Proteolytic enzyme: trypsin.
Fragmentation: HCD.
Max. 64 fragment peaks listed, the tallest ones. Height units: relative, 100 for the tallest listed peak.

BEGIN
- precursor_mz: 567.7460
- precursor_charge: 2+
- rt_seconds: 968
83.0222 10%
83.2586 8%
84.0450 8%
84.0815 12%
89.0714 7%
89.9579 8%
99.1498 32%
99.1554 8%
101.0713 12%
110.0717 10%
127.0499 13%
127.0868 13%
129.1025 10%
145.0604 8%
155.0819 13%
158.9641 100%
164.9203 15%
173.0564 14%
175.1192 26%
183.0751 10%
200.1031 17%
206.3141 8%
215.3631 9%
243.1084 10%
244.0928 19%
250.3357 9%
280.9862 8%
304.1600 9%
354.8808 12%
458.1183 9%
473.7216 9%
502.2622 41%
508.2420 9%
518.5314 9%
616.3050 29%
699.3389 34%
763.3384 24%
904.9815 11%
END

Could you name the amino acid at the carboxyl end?
Arginine, written R.

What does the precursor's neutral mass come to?
Mass (neutral) 1133.477 Da, computed as (m/z − 1.00728) × 2.

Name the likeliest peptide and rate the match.
GDAQM(+15.99)NPTER - confident

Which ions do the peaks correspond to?
502.2622 [y4], 699.3389 [y6-64], 616.3050 [y5], 175.1192 [y1], 763.3384 [y6], 244.0928 [b3], 173.0564 [b2], 101.0713 [immonium Q], 304.1600 [y2], 145.0604 [a2], 84.0450 [immonium E-18]

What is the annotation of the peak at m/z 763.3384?
The annotation at m/z 763.3384 is y6, which stands for the last 6 residues (MNPTER), charge 1+.

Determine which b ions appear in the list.
b2 and b3.